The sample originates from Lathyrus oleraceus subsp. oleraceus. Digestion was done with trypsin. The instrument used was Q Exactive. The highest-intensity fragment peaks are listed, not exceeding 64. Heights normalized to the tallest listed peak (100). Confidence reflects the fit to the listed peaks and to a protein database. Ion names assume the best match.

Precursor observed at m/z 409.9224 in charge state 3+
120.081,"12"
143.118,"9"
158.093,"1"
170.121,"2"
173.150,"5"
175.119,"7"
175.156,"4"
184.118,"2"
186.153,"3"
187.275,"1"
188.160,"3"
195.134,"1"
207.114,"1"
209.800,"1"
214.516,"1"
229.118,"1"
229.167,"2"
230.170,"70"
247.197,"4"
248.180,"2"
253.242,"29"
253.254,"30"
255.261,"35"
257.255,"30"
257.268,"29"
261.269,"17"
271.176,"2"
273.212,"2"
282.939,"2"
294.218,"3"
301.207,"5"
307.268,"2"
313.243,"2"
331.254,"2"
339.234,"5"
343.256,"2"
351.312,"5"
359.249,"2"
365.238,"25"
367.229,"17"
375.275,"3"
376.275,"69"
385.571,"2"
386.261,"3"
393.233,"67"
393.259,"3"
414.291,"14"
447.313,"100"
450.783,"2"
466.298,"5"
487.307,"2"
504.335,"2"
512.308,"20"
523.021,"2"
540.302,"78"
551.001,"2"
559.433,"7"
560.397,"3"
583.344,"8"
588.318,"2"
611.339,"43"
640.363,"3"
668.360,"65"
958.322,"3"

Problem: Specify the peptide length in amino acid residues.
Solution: Peptide length = 7 residues.

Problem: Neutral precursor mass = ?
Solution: 1226.745 Da, obtained as 3 × (m/z − 1.00728).

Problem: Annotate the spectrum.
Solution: 120.08 [F immonium], 230.17 [intact tag], 359.25 [y(1)-NH3], 365.24 [a(1)], 376.28 [y(1)], 393.23 [b(1)], 447.31 [y(2)], 512.31 [a(2)], 540.30 [b(2)], 560.40 [y(3)], 583.34 [a(3)], 611.34 [b(3)], 640.36 [a(4)], 668.36 [b(4)]

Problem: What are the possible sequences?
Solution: (+229.16)-YFAGIAK(+229.16) (confidence 98%)